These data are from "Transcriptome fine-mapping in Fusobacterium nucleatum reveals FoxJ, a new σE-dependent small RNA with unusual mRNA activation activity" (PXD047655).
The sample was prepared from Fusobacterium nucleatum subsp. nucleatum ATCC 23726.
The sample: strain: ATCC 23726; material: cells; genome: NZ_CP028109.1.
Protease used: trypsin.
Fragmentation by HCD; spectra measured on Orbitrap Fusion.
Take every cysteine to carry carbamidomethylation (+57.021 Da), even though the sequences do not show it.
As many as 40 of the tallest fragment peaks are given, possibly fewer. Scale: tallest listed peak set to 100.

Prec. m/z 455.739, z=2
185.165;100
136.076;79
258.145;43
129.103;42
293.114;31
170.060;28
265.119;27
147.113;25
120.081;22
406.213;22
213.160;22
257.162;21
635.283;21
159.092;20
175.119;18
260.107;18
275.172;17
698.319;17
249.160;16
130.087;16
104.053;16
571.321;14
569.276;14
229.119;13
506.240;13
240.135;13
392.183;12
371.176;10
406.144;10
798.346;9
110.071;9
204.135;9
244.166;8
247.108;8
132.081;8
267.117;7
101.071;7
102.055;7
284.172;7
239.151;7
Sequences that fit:
1. LVEYMQK [very strong]
Modified residues: none | Backbone bonds with an ion: 5 of 6 | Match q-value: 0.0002 | Order taken from the database: L1-V2
Explained peaks: 101.071 (imm(Q)); 102.055 (imm(E)); 104.053 (imm(M)); 129.103 (y1-H2O); 130.087 (y1-NH3); 136.076 (imm(Y)); 147.113 (y1); 185.165 (a2); 213.160 (b2); 229.119 (int VE); 257.162 (y2-H2O); 258.145 (y2-NH3); 260.107 (int MQ); 265.119 (int EY-CO); 275.172 (y2); 293.114 (int EY); 392.183 (int VEY); 406.213 (y3); 569.276 (y4); 698.319 (y5)